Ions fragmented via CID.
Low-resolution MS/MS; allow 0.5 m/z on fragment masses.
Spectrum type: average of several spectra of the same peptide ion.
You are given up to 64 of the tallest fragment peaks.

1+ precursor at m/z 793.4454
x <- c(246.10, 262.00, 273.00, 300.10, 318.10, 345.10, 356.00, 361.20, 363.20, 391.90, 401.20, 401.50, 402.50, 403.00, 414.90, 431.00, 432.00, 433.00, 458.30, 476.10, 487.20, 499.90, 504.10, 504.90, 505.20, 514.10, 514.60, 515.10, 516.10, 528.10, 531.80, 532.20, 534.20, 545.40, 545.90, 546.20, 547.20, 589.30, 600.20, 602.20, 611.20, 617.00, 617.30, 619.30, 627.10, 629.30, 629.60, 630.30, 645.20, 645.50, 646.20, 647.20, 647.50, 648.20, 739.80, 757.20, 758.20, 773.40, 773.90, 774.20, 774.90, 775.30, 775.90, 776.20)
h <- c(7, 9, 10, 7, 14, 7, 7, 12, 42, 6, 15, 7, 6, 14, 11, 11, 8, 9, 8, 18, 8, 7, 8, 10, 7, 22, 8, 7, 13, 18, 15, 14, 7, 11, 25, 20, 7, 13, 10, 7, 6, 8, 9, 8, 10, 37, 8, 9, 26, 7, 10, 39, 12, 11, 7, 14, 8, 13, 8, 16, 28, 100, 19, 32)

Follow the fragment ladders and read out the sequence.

The precursor m/z of 793.4454 at charge 1+ translates to a neutral mass of 792.438 Da.

y series, C-terminal residue first, counted from water plus a proton (19.018):
y2 262.00: +242.98 = tentatively D + K/Q, or E + N, or G + W, or R + S, order unknown
y3 363.20: +101.20 = T
y4 476.10: +112.90 = L/I
y5 589.30: +113.20 = L/I
Remaining mass between the last y ion and MH+: 204.15 = tentatively C + T, or F + G, or G + M(+15.99), order unknown

Reading from the N-terminal end, the b series starts at a proton (1.007):
b(n) 318.10: +317.09 = tentatively M + W, order unknown
b(n) 532.20: +214.10 = tentatively D + V, or L/I + T, order unknown
b(n) 647.20: +115.00 = D
Last b -> MH+ - H2O (whole peptide): 128.23 = K/Q

The steps fix <204.15>LLTD(K/Q), where a mass stands for residues that they leave open. I and L are not distinguished.

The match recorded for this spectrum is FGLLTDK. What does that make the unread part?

204.15 Da is FG, whose residues add up to 204.090.
Whole peptide: calculated 792.438 Da, measured 792.438.

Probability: 99%
Fragment annotation:
mz,ion
262.00,y(2)
318.10,b(3)
363.20,y(3)
476.10,y(4)
514.10,b(5)-H2O
532.20,b(5)
589.30,y(5)
629.30,b(6)-H2O
647.20,b(6)
775.30,precursor-H2O